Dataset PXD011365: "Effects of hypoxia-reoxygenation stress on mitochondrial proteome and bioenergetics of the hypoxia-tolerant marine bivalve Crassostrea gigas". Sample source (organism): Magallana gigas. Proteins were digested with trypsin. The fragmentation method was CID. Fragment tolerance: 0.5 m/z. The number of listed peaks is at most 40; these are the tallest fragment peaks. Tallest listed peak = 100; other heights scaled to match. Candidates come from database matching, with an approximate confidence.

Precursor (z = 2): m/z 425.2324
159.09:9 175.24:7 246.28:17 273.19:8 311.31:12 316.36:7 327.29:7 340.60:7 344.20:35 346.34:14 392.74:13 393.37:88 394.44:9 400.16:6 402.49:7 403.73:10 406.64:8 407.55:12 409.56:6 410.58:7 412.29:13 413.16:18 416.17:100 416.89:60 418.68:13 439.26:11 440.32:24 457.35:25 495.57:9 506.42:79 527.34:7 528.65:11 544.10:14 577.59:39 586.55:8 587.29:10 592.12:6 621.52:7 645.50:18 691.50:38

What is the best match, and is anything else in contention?
TGNALFAR
How sure: very strong
Close rivals: none

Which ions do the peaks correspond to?
159.09 b2 | 175.24 y1 | 246.28 y2 | 273.19 b3 | 316.36 a4 | 327.29 b4-NH3 | 344.20 b4 | 346.34 y6 2+ | 393.37 y3 | 394.44 y3 iso1 | 416.17 parent-H2O 2+ | 439.26 b5-H2O | 440.32 b5-NH3 | 457.35 b5 | 506.42 y4 | 577.59 y5 | 586.55 b6-H2O | 587.29 b6-NH3 | 691.50 y6

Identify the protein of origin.
Fibropellin-1 (A0A8W8MEQ3), residues 271 to 278 (shared; other genes: 1).

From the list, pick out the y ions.
y1, y2, y3, y4, y5 and y6.